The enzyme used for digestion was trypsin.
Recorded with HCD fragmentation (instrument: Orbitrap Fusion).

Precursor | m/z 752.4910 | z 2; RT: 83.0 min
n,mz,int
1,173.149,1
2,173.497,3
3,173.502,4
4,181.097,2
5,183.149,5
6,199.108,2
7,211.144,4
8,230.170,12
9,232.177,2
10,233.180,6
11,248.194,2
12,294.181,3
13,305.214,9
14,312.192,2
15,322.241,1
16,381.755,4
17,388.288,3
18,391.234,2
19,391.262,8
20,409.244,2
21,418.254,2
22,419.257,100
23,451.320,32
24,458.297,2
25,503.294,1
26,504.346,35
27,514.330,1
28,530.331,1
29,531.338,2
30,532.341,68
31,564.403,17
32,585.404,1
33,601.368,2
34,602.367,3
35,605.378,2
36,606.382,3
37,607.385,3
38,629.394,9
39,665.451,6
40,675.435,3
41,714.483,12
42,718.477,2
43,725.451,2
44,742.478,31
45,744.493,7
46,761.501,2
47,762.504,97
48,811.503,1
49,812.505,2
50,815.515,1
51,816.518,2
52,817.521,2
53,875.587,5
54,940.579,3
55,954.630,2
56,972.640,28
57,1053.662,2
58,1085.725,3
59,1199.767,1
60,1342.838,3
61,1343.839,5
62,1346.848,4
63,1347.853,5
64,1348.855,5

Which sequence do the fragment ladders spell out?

The neutral mass is 1502.967 Da for the 2+ precursor at m/z 752.4910.

y ladder as read from the C-terminus, with water plus a proton (19.018) as the base:
y1 451.320: +432.302 = K(+304.21)
y2 564.403: +113.083 = L/I
y3 665.451: +101.048 = T
y4 762.504: +97.053 = P
y5 875.587: +113.083 = L/I
y6 972.640: +97.053 = P
y7 1085.725: +113.085 = L/I
From the final y ion to the whole peptide (MH+): 418.25 = N with the terminal +304.21

b ions read from the N-terminal end; the starting point is a proton (1.007):
b1 419.257: +418.250 = N with the terminal +304.21
b2 532.341: +113.084 = L/I
b3 629.394: +97.053 = P
b4 742.478: +113.084 = L/I
b6 940.579: +198.101 = a gap that fits P + T (order open)
b7 1053.662: +113.083 = L/I
Taking water and the last b ion from MH+ leaves 432.30 = K(+304.21)

[TMTpro]-NIPIPTLK[TMTpro] is the matched peptide, and its calculated mass is 1502.968 Da. Note that the steps do not separate L from I.

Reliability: 0.99
Peak identities: internal PT-H2O = 181.097, internal IP-CO = 183.149, internal PT = 199.108, internal IP = 211.144, internal IPT-H2O = 294.181, tag ion = 305.214, internal IPT = 312.192, y4(2+) = 381.755, a1 = 391.262, internal PIPT = 409.244, b1 = 419.257, y1 = 451.320, a2 = 504.346, b2-H2O = 514.330, b2 = 532.341, y2 = 564.403, b3 = 629.394, y3 = 665.451, a4 = 714.483, b4-NH3 = 725.451, b4 = 742.478, y4-H2O = 744.493, y4 = 762.504, y5 = 875.587, b6 = 940.579, y6-H2O = 954.630, y6 = 972.640, b7 = 1053.662, y7 = 1085.725